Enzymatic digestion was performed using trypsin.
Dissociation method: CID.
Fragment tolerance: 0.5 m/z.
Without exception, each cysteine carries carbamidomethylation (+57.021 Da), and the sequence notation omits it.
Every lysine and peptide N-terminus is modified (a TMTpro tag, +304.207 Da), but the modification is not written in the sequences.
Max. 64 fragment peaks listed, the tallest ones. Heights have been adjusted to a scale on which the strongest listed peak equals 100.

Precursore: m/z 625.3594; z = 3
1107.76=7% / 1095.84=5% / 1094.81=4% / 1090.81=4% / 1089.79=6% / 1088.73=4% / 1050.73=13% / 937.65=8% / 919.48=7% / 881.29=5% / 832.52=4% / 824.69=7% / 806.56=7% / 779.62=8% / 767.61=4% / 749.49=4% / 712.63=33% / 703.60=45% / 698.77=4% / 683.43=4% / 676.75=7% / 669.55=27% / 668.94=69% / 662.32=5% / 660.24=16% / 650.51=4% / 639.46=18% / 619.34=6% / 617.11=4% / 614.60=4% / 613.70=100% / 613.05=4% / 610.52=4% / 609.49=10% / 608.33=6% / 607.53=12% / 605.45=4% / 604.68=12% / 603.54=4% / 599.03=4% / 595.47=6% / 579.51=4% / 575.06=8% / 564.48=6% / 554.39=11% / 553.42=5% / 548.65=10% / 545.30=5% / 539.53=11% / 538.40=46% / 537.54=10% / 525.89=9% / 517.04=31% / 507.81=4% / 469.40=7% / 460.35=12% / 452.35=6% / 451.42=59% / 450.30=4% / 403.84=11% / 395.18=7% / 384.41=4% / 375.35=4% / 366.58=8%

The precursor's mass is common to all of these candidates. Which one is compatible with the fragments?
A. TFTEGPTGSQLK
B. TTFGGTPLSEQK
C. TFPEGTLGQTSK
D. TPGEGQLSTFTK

Candidate C. How many b and y ions match? 8 for A, 5 for B, 16 for C and 2 for D.

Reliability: 0.99
Labelled peaks: 451.42 y1; 538.40 y2; 639.46 y3; 767.61 y4; 824.69 y5; 1095.84 y8; 548.65 y8^2; 613.05 y9^2; 553.42 b2; 650.51 b3; 779.62 b4; 1050.73 b7; 525.89 b7^2; 1107.76 b8; 554.39 b8^2; 668.94 b10^2; 712.63 b11^2; 749.49 y4-H2O; 806.56 y5-H2O; 517.04 b7-H2O^2; 609.49 b9-H2O^2; 703.60 b11-H2O^2; 460.35 b6-H2O^2 or y6-H2O^2; 937.65 y6 or b6; 452.35 y1+i; 539.53 y2+i